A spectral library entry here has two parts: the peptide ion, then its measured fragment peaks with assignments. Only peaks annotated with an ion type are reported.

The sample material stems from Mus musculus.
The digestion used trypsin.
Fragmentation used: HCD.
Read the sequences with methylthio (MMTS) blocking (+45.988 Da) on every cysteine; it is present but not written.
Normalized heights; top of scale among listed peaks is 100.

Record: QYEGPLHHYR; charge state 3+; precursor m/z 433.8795
Masse 175.119 Int. 30 = y1
Masse 238.124 Int. 21 = y3++
Masse 264.134 Int. 10 = a2
Masse 274.119 Int. 19 = b2-H2O
Masse 275.103 Int. 10 = b2-NH3
Masse 306.654 Int. 58 = y4++
Masse 338.182 Int. 35 = y2
Masse 363.197 Int. 8 = y5++
Masse 411.722 Int. 25 = y6++
Masse 427.876 Int. 71 = precursor-H2O+++
Masse 440.233 Int. 94 = y7++
Masse 458.214 Int. 7 = y3-NH3
Masse 460.183 Int. 26 = b4-H2O
Masse 475.241 Int. 100 = y3
Masse 495.749 Int. 67 = y8-H2O++
Masse 504.754 Int. 26 = y8++
Masse 557.235 Int. 6 = b5-H2O
Masse 586.286 Int. 8 = y9++
Masse 612.300 Int. 69 = y4
Masse 670.319 Int. 24 = b6-H2O
Masse 725.384 Int. 18 = y5
Masse 822.435 Int. 6 = y6
Masse 879.457 Int. 6 = y7
Reliability: 99%

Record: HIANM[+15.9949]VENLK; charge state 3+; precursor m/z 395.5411
Masse 72.081 Int. 26 = immonium V
Masse 74.061 Int. 2 = y1++
Masse 84.045 Int. 8 = immonium E-H2O
Masse 84.081 Int. 8 = immonium K-NH3
Masse 86.097 Int. 100 = immonium L/I
Masse 87.056 Int. 2 = immonium N
Masse 102.055 Int. 14 = immonium E
Masse 104.053 Int. 4 = immonium M
Masse 110.071 Int. 12 = immonium H
Masse 129.102 Int. 10 = y1-H2O
Masse 130.086 Int. 6 = y1-NH3
Masse 147.113 Int. 10 = y1
Masse 223.156 Int. 3 = a2
Masse 251.150 Int. 4 = b2
Masse 260.197 Int. 4 = y2
Masse 374.239 Int. 2 = y3
Masse 436.230 Int. 9 = b4
Masse 485.273 Int. 3 = y4-H2O
Masse 503.284 Int. 4 = y4
Reliability: 98%

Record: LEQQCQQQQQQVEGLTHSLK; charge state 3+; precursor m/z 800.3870
Masse 215.139 Int. 69 = a2
Masse 229.118 Int. 7 = int VE
Masse 239.114 Int. 24 = int TH
Masse 240.098 Int. 64 = int EQ-H2O
Masse 243.134 Int. 48 = b2
Masse 257.124 Int. 68 = int QQ
Masse 258.108 Int. 9 = int EQ
Masse 260.196 Int. 4 = y2
Masse 278.062 Int. 12 = int QC
Masse 347.229 Int. 24 = y3
Masse 371.192 Int. 31 = b3
Masse 385.183 Int. 21 = int QQQ
Masse 406.121 Int. 19 = int QQC
Masse 433.741 Int. 9 = y8-H2O++
Masse 484.287 Int. 28 = y4
Masse 499.250 Int. 21 = b4
Masse 513.241 Int. 7 = int QQQQ
Masse 534.180 Int. 21 = int QQCQ
Masse 547.302 Int. 4 = y10-H2O++
Masse 585.336 Int. 39 = y5
Masse 611.334 Int. 4 = y11-H2O++
Masse 611.830 Int. 17 = y11-NH3++
Masse 648.251 Int. 12 = b5
Masse 675.363 Int. 13 = y12-H2O++
Masse 675.861 Int. 13 = y12-NH3++
Masse 698.419 Int. 8 = y6
Masse 739.388 Int. 13 = y13-H2O++
Masse 739.887 Int. 20 = y13-NH3++
Masse 755.441 Int. 64 = y7
Masse 776.306 Int. 16 = b6
Masse 803.420 Int. 10 = y14-H2O++
Masse 803.919 Int. 20 = y14-NH3++
Masse 866.473 Int. 21 = y8-H2O
Masse 867.946 Int. 19 = y15-NH3++
Masse 876.455 Int. 8 = y15++
Masse 884.484 Int. 100 = y8
Masse 904.366 Int. 12 = b7
Masse 942.441 Int. 8 = y16-NH3++
Masse 950.953 Int. 20 = y16++
Masse 951.455 Int. 28 = y16++ M+1
Masse 965.539 Int. 4 = y9-H2O
Masse 983.553 Int. 75 = y9
Masse 1005.976 Int. 7 = y17-H2O++
Masse 1006.472 Int. 21 = y17-NH3++
Masse 1014.983 Int. 10 = y17++
Masse 1015.490 Int. 19 = y17++ M+1
Masse 1070.002 Int. 9 = y18-H2O++
Masse 1070.506 Int. 27 = y18-NH3++
Masse 1079.014 Int. 8 = y18++
Masse 1093.597 Int. 7 = y10-H2O
Masse 1094.588 Int. 27 = y10-NH3
Masse 1111.611 Int. 41 = y10
Masse 1160.481 Int. 10 = b9
Masse 1222.643 Int. 23 = y11-NH3
Masse 1239.667 Int. 27 = y11
Masse 1350.696 Int. 13 = y12-NH3
Masse 1367.734 Int. 13 = y12
Masse 1478.768 Int. 9 = y13-NH3
Masse 1495.784 Int. 9 = y13
Reliability: 99%

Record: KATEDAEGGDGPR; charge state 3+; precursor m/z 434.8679
Masse 70.066 Int. 32 = immonium P
Masse 84.045 Int. 44 = immonium E-H2O
Masse 84.081 Int. 97 = immonium K-NH3
Masse 101.108 Int. 8 = a1
Masse 102.055 Int. 82 = immonium E
Masse 112.087 Int. 12 = immonium R-NH3
Masse 158.093 Int. 10 = y1-NH3
Masse 175.119 Int. 100 = y1
Masse 207.106 Int. 12 = b4-NH3++
Masse 242.119 Int. 8 = y5-H2O++
Masse 272.174 Int. 9 = y2
Masse 329.193 Int. 99 = y3
Masse 444.222 Int. 15 = y4
Masse 501.242 Int. 28 = y5
Masse 545.257 Int. 29 = b5
Masse 558.265 Int. 63 = y6
Masse 616.294 Int. 15 = b6
Masse 669.299 Int. 10 = y7-H2O
Reliability: 99%

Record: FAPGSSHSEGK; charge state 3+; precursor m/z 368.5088
Masse 147.113 Int. 45 = y1
Masse 186.124 Int. 8 = y2-H2O
Masse 191.118 Int. 100 = a2
Masse 204.134 Int. 39 = y2
Masse 219.114 Int. 37 = b2
Masse 242.113 Int. 6 = int PGS
Masse 295.807 Int. 41 = y9+++
Masse 315.166 Int. 9 = y3-H2O
Masse 322.653 Int. 8 = y6++
Masse 333.176 Int. 7 = y3
Masse 366.169 Int. 11 = y7++
Masse 385.675 Int. 12 = y8-H2O++
Masse 394.680 Int. 38 = y8++
Masse 420.209 Int. 37 = y4
Masse 434.202 Int. 15 = y9-H2O++
Masse 443.207 Int. 62 = y9++
Masse 466.204 Int. 10 = int PGSSH
Masse 539.259 Int. 5 = y5-H2O
Masse 552.257 Int. 5 = precursor++
Masse 557.269 Int. 15 = y5
Masse 644.300 Int. 15 = y6
Masse 731.332 Int. 17 = y7
Masse 770.343 Int. 18 = y8-H2O
Masse 788.353 Int. 82 = y8
Reliability: 99%